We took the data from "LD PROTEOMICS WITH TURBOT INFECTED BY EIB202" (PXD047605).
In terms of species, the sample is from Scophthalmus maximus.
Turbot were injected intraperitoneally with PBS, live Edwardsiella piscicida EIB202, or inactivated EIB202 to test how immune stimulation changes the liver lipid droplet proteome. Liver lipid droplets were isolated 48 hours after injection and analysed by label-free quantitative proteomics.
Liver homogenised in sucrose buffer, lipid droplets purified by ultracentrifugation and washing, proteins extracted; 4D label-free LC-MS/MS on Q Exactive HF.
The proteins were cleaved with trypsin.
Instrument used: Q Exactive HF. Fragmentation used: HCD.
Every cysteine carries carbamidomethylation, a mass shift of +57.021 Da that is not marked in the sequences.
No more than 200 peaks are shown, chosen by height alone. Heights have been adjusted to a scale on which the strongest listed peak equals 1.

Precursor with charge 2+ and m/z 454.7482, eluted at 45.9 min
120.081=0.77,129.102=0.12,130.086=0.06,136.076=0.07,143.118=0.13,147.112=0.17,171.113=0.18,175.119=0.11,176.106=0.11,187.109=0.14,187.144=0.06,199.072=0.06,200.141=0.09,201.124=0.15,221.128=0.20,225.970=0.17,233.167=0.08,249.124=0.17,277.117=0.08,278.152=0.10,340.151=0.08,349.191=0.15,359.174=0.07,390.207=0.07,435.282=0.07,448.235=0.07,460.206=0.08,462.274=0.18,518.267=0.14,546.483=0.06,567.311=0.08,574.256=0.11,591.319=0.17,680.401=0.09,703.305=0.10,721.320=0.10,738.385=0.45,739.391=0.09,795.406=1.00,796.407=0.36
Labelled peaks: 147.11 y1 +K | 278.15 y2 +M | 349.19 y3 +A | 462.27 y4 +L | 591.32 y5 +E | 738.39 y6 +F | 795.41 y7 +G | 171.11 b2 +LG | 129.10 y1-H2O | 130.09 y1-NH3 | 143.12 a2 | 249.12 FE-CO internal | 277.12 FE internal | 120.08 imm F | 739.39 y6 isotope | 796.41 y7 isotope
Best match: LGFELAMK [firm]
PTMs: none
Formula: C42H69N9O11S
Precursor mass error: -2.1 ppm
Intensity explained: 64%
Cleavages seen: 7 of 7
From protein: Mitochondrial carnitine/acylcarnitine carrier protein (slc25a20, A0A8D3DK59)
Species: Scophthalmus maximus
Termini: one end was not made by the enzyme